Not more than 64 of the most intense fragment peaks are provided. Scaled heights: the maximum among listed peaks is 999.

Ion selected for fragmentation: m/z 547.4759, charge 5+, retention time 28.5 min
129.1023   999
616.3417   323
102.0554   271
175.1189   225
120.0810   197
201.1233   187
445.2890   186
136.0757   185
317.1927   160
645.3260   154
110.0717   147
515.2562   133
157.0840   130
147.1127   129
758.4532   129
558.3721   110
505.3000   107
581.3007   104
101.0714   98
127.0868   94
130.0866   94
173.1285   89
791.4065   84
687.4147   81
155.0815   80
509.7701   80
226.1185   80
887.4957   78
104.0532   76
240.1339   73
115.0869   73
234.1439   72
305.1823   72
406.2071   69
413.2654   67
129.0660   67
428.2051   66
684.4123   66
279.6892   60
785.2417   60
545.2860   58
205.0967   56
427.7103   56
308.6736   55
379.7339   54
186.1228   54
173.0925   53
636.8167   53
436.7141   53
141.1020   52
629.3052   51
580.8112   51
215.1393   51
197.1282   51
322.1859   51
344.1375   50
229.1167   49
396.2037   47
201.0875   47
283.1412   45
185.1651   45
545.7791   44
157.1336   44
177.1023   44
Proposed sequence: KRDDNKDIDSEKEAAMEAEIKAAR
Chance of being right: 0.99
Lower-ranked matches: nothing close
Modified residues: none
Theoretical neutral mass: 2732.3399 Da
Intensity explained: 32%
Backbone bonds with an ion: 14 of 23
Organism: Homo sapiens
Fragment ions:
129.1023   999 ?
616.3417   323 ?
102.0554   271 imm(E)
175.1189   225 y1
120.0810   197 ?
201.1233   187 ?
445.2890   186 y4
136.0757   185 ?
317.1927   160 y3
645.3260   154 y12^2
110.0717   147 ?
515.2562   133 b4
157.0840   130 ?
147.1127   129 ?
758.4532   129 y7
558.3721   110 y5
505.3000   107 ?
581.3007   104 ?
101.0714   98 ?
127.0868   94 ?
130.0866   94 ?
173.1285   89 ?
791.4065   84 ?
687.4147   81 y6
155.0815   80 ?
509.7701   80 y9^2
226.1185   80 ?
887.4957   78 y8
104.0532   76 imm(M)
240.1339   73 ?
115.0869   73 ?
234.1439   72 ?
305.1823   72 ?
406.2071   69 ?
413.2654   67 ?
129.0660   67 ?
428.2051   66 b7-NH3^2
684.4123   66 ?
279.6892   60 y5^2
785.2417   60 ?
545.2860   58 y10^2
205.0967   56 ?
427.7103   56 b7-H2O^2
308.6736   55 ?
379.7339   54 y7^2
186.1228   54 ?
173.0925   53 ?
636.8167   53 y12-NH3^2
436.7141   53 b7^2
141.1020   52 ?
629.3052   51 b5
580.8112   51 y11^2
215.1393   51 ?
197.1282   51 ?
322.1859   51 ?
344.1375   50 ?
229.1167   49 ?
396.2037   47 ?
201.0875   47 ?
283.1412   45 ?
185.1651   45 ?
545.7791   44 ?
157.1336   44 ?
177.1023   44 ?

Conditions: The sample was obtained from Homo sapiens. Recorded for this sample: material: peripheral blood mononuclear cells; treatment: untreated control; extract: nuclear proteins; method: Q Exactive LC-MS/MS. The digesting enzyme was trypsin. The peptide ions were fragmented by HCD.